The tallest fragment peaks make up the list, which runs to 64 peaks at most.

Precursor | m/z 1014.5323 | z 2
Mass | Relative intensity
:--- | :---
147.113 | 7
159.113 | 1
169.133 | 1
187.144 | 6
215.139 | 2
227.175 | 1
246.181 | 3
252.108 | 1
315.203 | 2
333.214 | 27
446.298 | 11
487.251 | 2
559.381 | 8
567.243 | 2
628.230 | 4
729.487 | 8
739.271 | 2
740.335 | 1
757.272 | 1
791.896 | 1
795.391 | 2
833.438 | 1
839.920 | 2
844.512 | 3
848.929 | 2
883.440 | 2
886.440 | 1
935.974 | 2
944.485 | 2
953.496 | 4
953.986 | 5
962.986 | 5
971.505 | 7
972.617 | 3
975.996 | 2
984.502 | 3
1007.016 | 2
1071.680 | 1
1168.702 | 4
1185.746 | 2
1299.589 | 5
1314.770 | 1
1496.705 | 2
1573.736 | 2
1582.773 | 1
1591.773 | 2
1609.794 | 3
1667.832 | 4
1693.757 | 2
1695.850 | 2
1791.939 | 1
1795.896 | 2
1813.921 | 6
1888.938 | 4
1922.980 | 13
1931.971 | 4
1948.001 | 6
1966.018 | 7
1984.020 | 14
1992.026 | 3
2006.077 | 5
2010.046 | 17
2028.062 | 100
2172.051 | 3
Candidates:
1. TLGTGDFENVKDGLLISVK, carrying a sodium ion in place of a proton (+21.982 Da) at an undetermined site (0.90)
Protein match: T9SS sorting signal type C domain-containing protein (SAMN05444388_1341, A0A1M5WDX0)
Organism: Flavobacterium johnsoniae
Measured neutral mass: 2027.050 Da
What each peak is:
147.113  y1
187.144  a2
215.139  b2
246.181  y2
315.203  y3-H2O
333.214  y3
446.298  y4
559.381  y5
567.243  b6
729.487  y7
791.896  b15 2+
839.920  b16-NH3 2+
844.512  y8
883.440  b17-NH3 2+
972.617  y9
1071.680  y10
1168.702  y11-NH3
1299.589  b12
1314.770  y12
1582.773  b15
1695.850  b16
1813.921  y17
2028.062  p

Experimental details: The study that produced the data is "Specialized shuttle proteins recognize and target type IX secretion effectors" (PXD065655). The sample derives from Flavobacterium johnsoniae. Recorded for this sample: strain: CJ1827 (streptomycin-resistant derivative of ATCC 17061); material: cell lysate; medium: Casitone Yeast Extract (CYE); extract: anti-GFP co-immunoprecipitation after DSSO cross-linking. The digesting enzyme was trypsin. Source instrument: Q Exactive Plus. Fragments with a clear isotope pattern were recalculated as singly charged ions.